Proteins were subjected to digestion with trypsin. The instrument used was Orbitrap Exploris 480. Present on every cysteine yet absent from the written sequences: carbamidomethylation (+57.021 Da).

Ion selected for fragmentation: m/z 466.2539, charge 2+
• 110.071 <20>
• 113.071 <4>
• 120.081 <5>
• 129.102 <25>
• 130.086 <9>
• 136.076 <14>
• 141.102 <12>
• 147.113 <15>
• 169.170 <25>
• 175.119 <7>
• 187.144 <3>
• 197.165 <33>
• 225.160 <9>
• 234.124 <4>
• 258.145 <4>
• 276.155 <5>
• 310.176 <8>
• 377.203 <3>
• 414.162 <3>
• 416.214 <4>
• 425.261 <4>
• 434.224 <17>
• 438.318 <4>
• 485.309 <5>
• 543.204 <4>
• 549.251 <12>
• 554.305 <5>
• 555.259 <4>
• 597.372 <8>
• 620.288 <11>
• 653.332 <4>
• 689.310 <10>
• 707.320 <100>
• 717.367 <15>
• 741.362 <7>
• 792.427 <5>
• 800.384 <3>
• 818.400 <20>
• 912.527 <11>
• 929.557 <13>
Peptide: LTYEHLR
ID confidence: very high
Calculated mass: 930.4923 Da; Precursor mass error: +1.0 ppm; Intensity explained: 14%; Backbone bonds with an ion: 4 of 6; Neutral mass: 930.493 Da
Annotated peaks: {"imm. H": 110.071, "imm. Y": 136.076, "y1": 175.119, "a2": 187.144, "y3": 425.261, "y4": 554.305, "y5": 717.367}